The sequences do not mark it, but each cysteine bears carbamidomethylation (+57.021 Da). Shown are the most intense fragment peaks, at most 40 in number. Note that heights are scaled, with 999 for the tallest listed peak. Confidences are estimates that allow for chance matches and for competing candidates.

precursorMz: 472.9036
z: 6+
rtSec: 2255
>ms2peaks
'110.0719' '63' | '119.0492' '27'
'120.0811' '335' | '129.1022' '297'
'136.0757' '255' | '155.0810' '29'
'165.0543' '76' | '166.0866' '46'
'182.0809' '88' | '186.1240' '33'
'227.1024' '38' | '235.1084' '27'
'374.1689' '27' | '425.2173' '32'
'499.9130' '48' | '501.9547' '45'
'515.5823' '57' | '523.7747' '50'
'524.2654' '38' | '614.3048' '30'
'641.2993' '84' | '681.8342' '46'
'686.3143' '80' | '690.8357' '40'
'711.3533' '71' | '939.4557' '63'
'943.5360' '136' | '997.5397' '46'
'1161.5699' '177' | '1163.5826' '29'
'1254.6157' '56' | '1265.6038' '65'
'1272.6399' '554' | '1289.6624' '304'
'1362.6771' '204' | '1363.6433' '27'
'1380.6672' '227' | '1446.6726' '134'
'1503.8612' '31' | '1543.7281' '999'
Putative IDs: {"KDFLKNHKYDPGQKYHFGKFGDY": 0.60}
Neutral mass: 2831.378 Da
Annotation: 110.0719 (Imm-H); 120.0811 (Imm-F); 136.0757 (Imm-Y); 155.0810 (int. PG); 182.0809 (y1+); 186.1240 (int. GK); 227.1024 (b2-NH3+); 374.1689 (b3-NH3+); 686.3143 (y6+); 711.3533 (int. PGQKYH); 1272.6399 (b10-NH3+); 1289.6624 (b10+); 1446.6726 (y12+); 1543.7281 (y13+)

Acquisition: Species of origin: Mus musculus. FACS-sorted cells or tissue homogenised in 6 M guanidine HCl, 80% acetonitrile precipitation, HLB µElution SPE, reduction and alkylation; nano-flow LC-MS/MS on Q Exactive Plus, data-dependent acquisition, PEAKS identification. Data were acquired on peptides that had not been treated with a protease.